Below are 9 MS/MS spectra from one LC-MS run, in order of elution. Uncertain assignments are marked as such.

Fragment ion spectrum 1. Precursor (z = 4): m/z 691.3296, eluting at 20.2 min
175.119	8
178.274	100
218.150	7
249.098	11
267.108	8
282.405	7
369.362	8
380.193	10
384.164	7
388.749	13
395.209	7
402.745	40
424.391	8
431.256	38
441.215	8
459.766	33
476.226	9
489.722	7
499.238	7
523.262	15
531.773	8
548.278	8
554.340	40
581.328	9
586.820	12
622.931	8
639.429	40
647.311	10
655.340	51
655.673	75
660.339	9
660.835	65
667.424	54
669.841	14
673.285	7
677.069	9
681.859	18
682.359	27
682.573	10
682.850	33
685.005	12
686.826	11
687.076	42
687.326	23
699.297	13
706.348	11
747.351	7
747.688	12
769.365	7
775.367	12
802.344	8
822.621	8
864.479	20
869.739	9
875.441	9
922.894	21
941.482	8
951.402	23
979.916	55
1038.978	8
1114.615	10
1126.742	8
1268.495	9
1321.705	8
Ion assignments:
175.119 → y1
523.262 → y4
441.215 → y7^2
922.894 → y17^2
951.402 → y18^2
979.916 → y19^2
699.297 → y20^3
554.340 → b5
667.424 → b6
402.745 → b7^2
431.256 → b8^2
459.766 → b9^2
747.351 → b22^3
489.722 → y8-H2O^2
639.429 → a6
686.826 → parent-H2O^4
687.076 → parent-NH3^4
687.326 → parent-NH3^4 13C
747.688 → b22^3 13C
Possible peptides:
* RVLGQLHGGPSSC(+57.02)SATGTN(+0.98)RSDQYGR 80%

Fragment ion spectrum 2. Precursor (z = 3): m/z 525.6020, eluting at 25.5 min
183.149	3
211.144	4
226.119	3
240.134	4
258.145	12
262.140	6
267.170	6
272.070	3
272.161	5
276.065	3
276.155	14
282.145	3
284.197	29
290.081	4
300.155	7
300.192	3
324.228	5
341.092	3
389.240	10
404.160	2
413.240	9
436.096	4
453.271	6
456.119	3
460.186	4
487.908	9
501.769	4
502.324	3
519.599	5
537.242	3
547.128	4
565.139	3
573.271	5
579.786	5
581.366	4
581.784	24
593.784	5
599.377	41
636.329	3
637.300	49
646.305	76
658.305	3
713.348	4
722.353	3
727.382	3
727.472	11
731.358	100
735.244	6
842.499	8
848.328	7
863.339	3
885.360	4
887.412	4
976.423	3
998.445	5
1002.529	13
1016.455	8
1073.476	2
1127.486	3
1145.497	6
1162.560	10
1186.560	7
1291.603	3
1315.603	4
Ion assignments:
276.155 → y2
389.240 → y3
502.324 → y4
599.377 → y5
300.192 → y5^2
727.472 → y6
842.499 → y7
1002.529 → y8
501.769 → y8^2
1162.560 → y9
581.784 → y9^2
1291.603 → y10
646.305 → y10^2
731.358 → y11^2
487.908 → y11^3
284.197 → b2
413.240 → b3
573.271 → b4
848.328 → b6
976.423 → b7
1073.476 → b8
537.242 → b8^2
1186.560 → b9
593.784 → b9^2
258.145 → y2-H2O
581.366 → y5-H2O
637.300 → y10-H2O^2
722.353 → y11-H2O^2
267.170 → b2-NH3
519.599 → parent-H2O^3
183.149 → internal PL-CO
211.144 → internal PL
272.070 → internal EC(+57.02)-H2O
272.161 → internal K(+42.01)E-CO
276.065 → internal C(+57.02)D
282.145 → internal K(+42.01)E-H2O
290.081 → internal EC(+57.02)
300.155 → internal K(+42.01)E
324.228 → internal PLL
404.160 → internal C(+57.02)DK
436.096 → internal C(+57.02)C(+57.02)D
453.271 → internal PLLE
460.186 → internal K(+42.01)EC(+57.02)
565.139 → internal EC(+57.02)C(+57.02)D
Possible peptides:
* LK(+42.01)EC(+57.02)C(+57.02)DKPLLEK 90%
Modifications: acetylation on K2, carbamidomethylation on C4 and carbamidomethylation on C5
Intensity explained: 87%
Order not fixed by the main ion series: E11-K12

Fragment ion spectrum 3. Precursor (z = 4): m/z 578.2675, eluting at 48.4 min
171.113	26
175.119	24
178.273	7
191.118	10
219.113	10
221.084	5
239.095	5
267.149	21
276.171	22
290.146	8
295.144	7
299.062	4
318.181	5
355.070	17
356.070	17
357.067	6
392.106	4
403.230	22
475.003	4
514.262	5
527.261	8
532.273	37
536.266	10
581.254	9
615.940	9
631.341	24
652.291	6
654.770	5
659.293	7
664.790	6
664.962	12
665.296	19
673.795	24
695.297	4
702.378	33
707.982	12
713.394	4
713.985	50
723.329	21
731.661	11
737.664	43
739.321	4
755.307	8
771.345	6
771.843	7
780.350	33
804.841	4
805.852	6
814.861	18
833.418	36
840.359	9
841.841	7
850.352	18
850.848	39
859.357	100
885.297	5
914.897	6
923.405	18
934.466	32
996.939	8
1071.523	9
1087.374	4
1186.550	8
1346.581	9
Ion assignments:
175.119 → y1
290.146 → y2
403.230 → y3
532.273 → y4
631.341 → y5
702.378 → y6
833.418 → y7
934.466 → y8
859.357 → y14^2
923.405 → y15^2
615.940 → y15^3
996.939 → y16^2
664.962 → y16^3
713.985 → y17^3
737.664 → y18^3
171.113 → b2
318.181 → b3
739.321 → b12^2
804.841 → b13^2
840.359 → b14^2
514.262 → y4-H2O
850.352 → y14-H2O^2
850.848 → y14-NH3^2
914.897 → y15-NH3^2
191.118 → internal AF-CO
219.113 → internal AF
267.149 → internal FF-CO
276.171 → internal FK
295.144 → internal FF
665.296 → y16^3 13C
Possible peptides:
* VAFFKC(+57.02)NVC(+57.02)D(-18.01)H(+15.99)TMAVEIDR 90%
Modifications: carbamidomethylation on C6, carbamidomethylation on C9, dehydration on D10 and oxidation on H11
Intensity explained: 67%
Order not fixed by the main ion series: C6-H11

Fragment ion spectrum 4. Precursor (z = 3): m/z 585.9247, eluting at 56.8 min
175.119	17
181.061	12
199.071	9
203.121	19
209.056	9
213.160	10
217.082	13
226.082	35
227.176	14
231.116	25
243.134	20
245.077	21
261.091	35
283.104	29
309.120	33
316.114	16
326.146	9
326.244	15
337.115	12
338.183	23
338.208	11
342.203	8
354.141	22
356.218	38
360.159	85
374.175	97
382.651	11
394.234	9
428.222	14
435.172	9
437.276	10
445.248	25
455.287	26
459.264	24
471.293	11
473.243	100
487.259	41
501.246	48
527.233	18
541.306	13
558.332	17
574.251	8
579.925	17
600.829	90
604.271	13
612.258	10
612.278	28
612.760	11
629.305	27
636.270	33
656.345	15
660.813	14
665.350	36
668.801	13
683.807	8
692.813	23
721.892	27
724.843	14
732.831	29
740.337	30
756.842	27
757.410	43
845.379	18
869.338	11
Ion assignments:
175.119 → y1
338.183 → y2
501.246 → y3
629.305 → y4
869.338 → y6
435.172 → y6^2
527.233 → y8^2
636.270 → y10^2
692.813 → y11^2
756.842 → y13^2
612.278 → y4-NH3
382.651 → y5-H2O^2
604.271 → y10-CH4SO^2
660.813 → y11-CH4SO^2
683.807 → y11-H2O^2
724.843 → y13-CH4SO^2
226.082 → b2-H2O
283.104 → b3-H2O
354.141 → b4-H2O
579.925 → parent-H2O^3
Possible peptides:
* ENGALAM(+15.99)AISEQYYR plus an aluminium ion in place of three protons (+23.958 Da), site not determined 90%

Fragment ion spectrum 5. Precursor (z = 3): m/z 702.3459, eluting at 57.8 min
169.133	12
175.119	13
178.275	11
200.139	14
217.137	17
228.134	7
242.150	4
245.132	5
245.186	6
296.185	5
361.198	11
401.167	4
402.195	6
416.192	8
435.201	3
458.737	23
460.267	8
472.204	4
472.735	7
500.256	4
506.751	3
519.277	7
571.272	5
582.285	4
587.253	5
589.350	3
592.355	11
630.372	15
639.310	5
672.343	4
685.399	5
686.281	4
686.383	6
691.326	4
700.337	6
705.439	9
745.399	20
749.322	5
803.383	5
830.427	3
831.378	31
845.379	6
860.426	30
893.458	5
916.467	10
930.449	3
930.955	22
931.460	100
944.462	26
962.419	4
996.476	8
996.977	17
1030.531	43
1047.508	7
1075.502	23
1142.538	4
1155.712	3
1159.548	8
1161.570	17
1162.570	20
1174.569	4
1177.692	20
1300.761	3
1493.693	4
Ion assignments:
175.119 → y1
361.198 → y2
460.267 → y3
630.372 → y4
745.399 → y5
860.426 → y6
931.460 → y7
1030.531 → y8
1161.570 → y9
930.955 → y15^2
996.476 → y16^2
245.132 → b2
831.378 → b7
416.192 → b7^2
944.462 → b8
472.735 → b8^2
1075.502 → b9
1174.569 → b10
217.137 → a2
803.383 → a7
916.467 → a8
1047.508 → a9
200.139 → internal NL-CO
228.134 → internal NL
401.167 → internal DDK(+42.01)
472.204 → internal ADDK(+42.01)
996.977 → y16^2 13C
1162.570 → y9 13C
Possible peptides:
* IMSDRNNLMVADDK(+42.01)VWR 90%
Modifications: acetylation on K14
Intensity explained: 69%
Order not fixed by the main ion series: S3-N7

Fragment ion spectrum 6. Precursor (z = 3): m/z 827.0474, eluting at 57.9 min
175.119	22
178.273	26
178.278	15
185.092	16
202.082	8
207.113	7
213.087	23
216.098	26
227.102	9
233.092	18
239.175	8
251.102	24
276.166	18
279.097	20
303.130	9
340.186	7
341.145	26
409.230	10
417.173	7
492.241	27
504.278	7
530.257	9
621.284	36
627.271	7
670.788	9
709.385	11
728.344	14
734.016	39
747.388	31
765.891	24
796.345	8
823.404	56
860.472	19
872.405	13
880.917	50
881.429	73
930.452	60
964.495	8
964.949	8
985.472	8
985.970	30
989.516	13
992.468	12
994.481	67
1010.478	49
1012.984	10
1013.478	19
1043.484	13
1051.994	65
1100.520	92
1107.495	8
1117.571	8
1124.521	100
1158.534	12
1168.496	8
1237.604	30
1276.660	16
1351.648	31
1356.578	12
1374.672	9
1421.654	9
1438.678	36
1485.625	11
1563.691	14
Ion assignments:
175.119 → y1
989.516 → y8
1117.571 → y9
1374.672 → y11
765.891 → y12^2
823.404 → y13^2
880.917 → y14^2
930.452 → y15^2
994.481 → y16^2
1051.994 → y17^2
1100.520 → y18^2
734.016 → y18^3
279.097 → b2
530.257 → y4-NH3
872.405 → y14-NH3^2
985.472 → y16-H2O^2
985.970 → y16-NH3^2
1043.484 → y17-NH3^2
251.102 → a2
Possible peptides:
* YDPDQVDDREQQELSLSERR isolated at M+1 90%
Modifications: none
Intensity explained: 42%
Order not fixed by the main ion series: Y1-D2, E10-Q11, E13-R19

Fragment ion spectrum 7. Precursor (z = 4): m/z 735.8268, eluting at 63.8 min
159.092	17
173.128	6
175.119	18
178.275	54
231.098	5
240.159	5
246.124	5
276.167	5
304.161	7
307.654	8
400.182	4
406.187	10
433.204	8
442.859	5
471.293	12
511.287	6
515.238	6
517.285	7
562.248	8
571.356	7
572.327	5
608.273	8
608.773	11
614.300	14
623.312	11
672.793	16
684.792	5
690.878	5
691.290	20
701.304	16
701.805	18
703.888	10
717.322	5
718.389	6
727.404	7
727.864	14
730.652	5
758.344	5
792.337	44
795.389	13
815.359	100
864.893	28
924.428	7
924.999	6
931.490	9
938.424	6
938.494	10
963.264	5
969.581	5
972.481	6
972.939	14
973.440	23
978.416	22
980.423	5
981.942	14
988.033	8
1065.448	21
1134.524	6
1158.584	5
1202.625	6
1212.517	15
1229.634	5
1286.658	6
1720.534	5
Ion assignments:
175.119 → y1
304.161 → y2
433.204 → y3
562.248 → y4
691.290 → y5
792.337 → y6
978.416 → y7
1065.448 → y8
1212.517 → y9
614.300 → b5
307.654 → b5^2
515.238 → b9^2
608.273 → b11^2
672.793 → b12^2
701.304 → b13^2
815.359 → b15^2
864.893 → b16^2
938.424 → b17^2
981.942 → b18^2
972.939 → b18-H2O^2
231.098 → internal TE
159.092 → immonium W
608.773 → b11^2 13C
701.805 → b13^2 13C
973.440 → b18-H2O^2 13C
Possible peptides:
* RREGN(+0.98)TANEGEEGLDVFSWTEEEER 90%
Modifications: deamidation on N5
Intensity explained: 60%
Order not fixed by the main ion series: R1-N5, T6-E9, G10-E11, L14-D15

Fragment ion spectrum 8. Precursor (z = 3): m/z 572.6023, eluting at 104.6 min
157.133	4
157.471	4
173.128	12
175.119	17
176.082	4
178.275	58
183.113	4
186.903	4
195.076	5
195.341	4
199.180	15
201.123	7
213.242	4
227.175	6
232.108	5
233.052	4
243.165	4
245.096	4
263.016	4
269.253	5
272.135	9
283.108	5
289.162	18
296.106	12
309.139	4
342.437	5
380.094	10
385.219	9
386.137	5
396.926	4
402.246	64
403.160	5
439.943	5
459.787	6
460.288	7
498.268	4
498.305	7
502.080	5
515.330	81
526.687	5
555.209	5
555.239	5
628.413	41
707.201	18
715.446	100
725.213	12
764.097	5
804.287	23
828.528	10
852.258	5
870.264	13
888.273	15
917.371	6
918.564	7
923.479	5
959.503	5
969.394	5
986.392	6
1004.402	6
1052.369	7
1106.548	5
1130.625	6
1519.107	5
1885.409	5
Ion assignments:
175.119 → y1
289.162 → y2
402.246 → y3
515.330 → y4
628.413 → y5
715.446 → y6
828.528 → y7
380.094 → b3
725.213 → b6
888.273 → b7
272.135 → y2-NH3
385.219 → y3-NH3
498.305 → y4-NH3
707.201 → b6-H2O
870.264 → b7-H2O
173.128 → internal LS-CO
183.113 → internal LS-H2O
199.180 → internal LI-CO
201.123 → internal LS
227.175 → internal LI
Possible peptides:
* MPC(+47.98)TEDYLSLILNR 85%
Modifications: trioxidation on C3
Intensity explained: 61%
Order not fixed by the main ion series: M1-C3, T4-D6

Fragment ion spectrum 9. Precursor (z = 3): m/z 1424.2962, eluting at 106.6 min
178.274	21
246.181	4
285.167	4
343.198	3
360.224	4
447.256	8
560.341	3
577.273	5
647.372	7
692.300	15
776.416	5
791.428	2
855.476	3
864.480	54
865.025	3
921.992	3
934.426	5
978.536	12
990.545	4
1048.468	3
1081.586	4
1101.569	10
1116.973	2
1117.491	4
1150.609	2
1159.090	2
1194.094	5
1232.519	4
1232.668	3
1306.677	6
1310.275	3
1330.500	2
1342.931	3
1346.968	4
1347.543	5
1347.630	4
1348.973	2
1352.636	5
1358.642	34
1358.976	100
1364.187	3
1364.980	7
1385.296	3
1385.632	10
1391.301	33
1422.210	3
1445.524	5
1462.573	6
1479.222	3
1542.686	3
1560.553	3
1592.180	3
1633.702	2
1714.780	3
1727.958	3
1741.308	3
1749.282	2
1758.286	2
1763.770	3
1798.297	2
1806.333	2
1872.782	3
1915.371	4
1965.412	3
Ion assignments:
246.181 → y2
360.224 → y3
447.256 → y4
560.341 → y5
647.372 → y6
776.416 → y7
990.545 → y9
1232.668 → y11
1727.958 → y15
864.480 → y15^2
921.992 → y16^2
978.536 → y17^2
1101.569 → y19^2
1159.090 → y20^2
285.167 → b2
577.273 → b4
692.300 → b5
934.426 → b7
1048.468 → b8
1330.500 → b10
1445.524 → b11
1560.553 → b12
343.198 → y3-NH3
855.476 → y15-H2O^2
1306.677 → y23-H3PO4^2
1364.187 → y24-H3PO4^2
1479.222 → y26-H3PO4^2
1117.491 → b9-H3PO4
1232.519 → b10-H3PO4
1347.543 → b11-H3PO4
1462.573 → b12-H3PO4
1391.301 → parent-H3PO4^3
Possible peptides:
* RQYEDLENS(+79.97)DDDLLS(+79.97)DMDIDPLREELTLESLSNVK isolated at M+1 99%
Modifications: phosphorylation on S9 and phosphorylation on S15
Intensity explained: 48%
Order not fixed by the main ion series: R1-Q2, Y3-E4, L6-E7, S9-D10, L13-S15, M17-D18, P21-E24, E25-L26, T27-L28, V34-K35

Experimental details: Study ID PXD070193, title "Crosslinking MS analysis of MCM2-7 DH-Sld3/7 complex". The analysed material came from Saccharomyces cerevisiae. Conditions of this sample: run type: fraction series; material: purified MCM2-7 double hexamer-Sld3/Sld7 protein complex; treatment: BS3 crosslinking; dose: 5 mM BS3; extract: tryptic peptides, size exclusion enriched crosslinked peptides; fraction: SEC fraction 10. Protease used: trypsin. MS instrument: Orbitrap Fusion Lumos.